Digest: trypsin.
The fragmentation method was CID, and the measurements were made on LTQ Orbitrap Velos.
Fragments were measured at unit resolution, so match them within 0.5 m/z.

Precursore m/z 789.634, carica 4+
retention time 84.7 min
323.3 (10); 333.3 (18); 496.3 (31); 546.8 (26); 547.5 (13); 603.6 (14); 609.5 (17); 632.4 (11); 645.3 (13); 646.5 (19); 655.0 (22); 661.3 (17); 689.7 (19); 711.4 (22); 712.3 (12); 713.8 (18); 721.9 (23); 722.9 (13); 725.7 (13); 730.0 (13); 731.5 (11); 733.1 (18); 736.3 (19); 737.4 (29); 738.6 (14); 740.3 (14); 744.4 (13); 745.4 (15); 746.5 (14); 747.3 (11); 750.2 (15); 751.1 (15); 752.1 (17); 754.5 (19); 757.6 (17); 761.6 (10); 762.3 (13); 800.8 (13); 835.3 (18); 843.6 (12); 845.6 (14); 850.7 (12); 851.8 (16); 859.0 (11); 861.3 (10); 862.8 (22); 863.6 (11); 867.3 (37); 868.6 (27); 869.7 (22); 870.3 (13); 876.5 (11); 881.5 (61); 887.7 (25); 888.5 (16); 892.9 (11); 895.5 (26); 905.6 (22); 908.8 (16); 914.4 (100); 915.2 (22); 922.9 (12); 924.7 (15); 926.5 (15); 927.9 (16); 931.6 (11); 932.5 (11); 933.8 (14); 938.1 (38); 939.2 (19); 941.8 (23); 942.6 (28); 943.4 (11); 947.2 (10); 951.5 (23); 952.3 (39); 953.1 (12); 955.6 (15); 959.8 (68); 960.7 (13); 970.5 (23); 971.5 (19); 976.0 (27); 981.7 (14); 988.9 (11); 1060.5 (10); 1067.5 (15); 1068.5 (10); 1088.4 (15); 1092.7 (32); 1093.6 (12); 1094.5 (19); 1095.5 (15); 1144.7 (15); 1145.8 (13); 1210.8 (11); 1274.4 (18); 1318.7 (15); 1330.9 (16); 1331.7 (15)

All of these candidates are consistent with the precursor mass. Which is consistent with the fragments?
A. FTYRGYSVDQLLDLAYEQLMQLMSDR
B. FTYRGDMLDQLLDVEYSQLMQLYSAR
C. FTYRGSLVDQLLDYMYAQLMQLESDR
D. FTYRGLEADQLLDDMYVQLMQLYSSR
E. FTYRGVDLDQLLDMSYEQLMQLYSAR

Answer: E

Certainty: 0.99
What each peak is: y3 = 333.3, y4 = 496.3, y5 = 609.5, y6 = 737.4, y7 = 868.6, y8 = 981.7, y15(2+) = 924.7, b8 = 952.3, b9 = 1067.5, b11(2+) = 655.0, b12(2+) = 711.4, b16(2+) = 959.8, b19(2+) = 1144.7, b21(2+) = 1274.4, b22(2+) = 1330.9, y6+i = 738.6, b8+i = 953.1, b9+i = 1068.5